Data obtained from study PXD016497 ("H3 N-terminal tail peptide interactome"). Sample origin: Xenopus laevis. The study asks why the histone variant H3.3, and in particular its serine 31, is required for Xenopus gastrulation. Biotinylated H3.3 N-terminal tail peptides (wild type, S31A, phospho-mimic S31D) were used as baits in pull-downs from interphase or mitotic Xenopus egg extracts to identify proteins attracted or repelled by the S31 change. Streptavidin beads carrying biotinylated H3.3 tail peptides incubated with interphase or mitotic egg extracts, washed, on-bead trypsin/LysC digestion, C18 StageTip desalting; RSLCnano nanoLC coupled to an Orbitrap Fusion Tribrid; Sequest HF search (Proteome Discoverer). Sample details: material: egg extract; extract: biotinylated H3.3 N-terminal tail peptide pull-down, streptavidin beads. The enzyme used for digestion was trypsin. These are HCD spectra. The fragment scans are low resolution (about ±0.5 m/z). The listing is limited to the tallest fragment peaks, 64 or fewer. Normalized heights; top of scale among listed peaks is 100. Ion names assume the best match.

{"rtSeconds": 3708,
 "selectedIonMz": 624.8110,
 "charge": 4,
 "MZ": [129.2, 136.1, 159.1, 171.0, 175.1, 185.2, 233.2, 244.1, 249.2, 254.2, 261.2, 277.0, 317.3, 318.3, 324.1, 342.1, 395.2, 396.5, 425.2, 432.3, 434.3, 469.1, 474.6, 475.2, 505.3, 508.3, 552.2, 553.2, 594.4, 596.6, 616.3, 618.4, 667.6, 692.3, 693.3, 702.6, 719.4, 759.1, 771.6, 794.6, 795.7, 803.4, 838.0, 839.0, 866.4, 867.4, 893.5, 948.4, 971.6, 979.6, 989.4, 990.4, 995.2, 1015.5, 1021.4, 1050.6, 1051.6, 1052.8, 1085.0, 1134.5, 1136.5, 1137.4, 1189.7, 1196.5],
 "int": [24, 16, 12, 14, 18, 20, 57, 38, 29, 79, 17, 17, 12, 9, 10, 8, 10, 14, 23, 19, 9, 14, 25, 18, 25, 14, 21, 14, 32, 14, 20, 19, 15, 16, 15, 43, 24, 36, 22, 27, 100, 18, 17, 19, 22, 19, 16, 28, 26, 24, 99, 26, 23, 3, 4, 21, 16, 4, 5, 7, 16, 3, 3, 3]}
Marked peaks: 702.6 is y12^2, 759.1 is y13^2, 594.4 is y10^2, 794.6 is y14^2, 979.6 is y8, 719.4 is y6, 995.2 is y17^2, 771.6 is y20^3, 866.4 is y7, 1050.6 is y9, 185.2 is b2, 432.3 is y3, 175.1 is y1, 838.0 is y15^2, 1051.6 is y9 M+1, 508.3 is b5, 159.1 is immonium W
Plausible peptides:
- (ac)-AAGEHWQSALSEHALFSSLKER (0.99)
PTMs: acetylation on the N-terminus; Formula: C110H166N32O35; Precursor mass error: -1.8 ppm; Explained intensity: 28%; Bond coverage: 13 of 21; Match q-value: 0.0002